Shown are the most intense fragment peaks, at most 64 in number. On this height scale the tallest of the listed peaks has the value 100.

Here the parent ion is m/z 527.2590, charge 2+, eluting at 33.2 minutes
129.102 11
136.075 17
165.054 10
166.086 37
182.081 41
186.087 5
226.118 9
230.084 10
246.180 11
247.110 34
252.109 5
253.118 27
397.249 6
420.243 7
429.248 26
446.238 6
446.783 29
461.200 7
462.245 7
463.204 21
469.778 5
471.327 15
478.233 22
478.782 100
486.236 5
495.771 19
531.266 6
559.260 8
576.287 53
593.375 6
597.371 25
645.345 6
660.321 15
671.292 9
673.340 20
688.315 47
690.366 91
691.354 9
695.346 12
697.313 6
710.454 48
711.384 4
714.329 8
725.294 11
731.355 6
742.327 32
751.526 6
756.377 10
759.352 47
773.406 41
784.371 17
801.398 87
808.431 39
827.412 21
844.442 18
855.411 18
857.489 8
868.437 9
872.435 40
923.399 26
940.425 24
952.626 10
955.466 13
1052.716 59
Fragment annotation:
m/z 136.08: imm Y
m/z 182.08: y1
m/z 253.12: y2
m/z 461.20: y4-NH3
m/z 462.25: b4
m/z 463.20: internal PNHN
m/z 478.23: y4
m/z 559.26: b5-NH3
m/z 576.29: b5
m/z 645.35: a6
m/z 673.34: b6
m/z 688.32: internal PNHNPQ
m/z 773.41: a7
m/z 784.37: b7-NH3
m/z 801.40: b7
m/z 844.44: a8
m/z 855.41: b8-NH3
m/z 872.44: b8
m/z 923.40: y8-NH3
m/z 940.43: y8
Top hit: LPNHNPQAY (secure)
PTMs: none
Elemental formula: C47H68N14O14
Theoretical neutral mass: 1052.5039 Da
Precursor mass error: -0.5 ppm
Explained intensity: 39%
Backbone bonds with an ion: 6 of 8
Order not shown by the fragments: P2-H4

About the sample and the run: Recorded for this sample: organism: Homo sapiens infected with Mycobacterium bovis BCG; strain: THP-1; material: macrophage-like cells (PMA-differentiated); treatment: infection with BCG-GFP; extract: HLA class I-bound peptides (W6/32 immunoprecipitation); fraction: pooled odd HPLC fractions. The peptides went into the measurement without being digested by a protease. Tandem mass spectra were obtained on Orbitrap Fusion Lumos.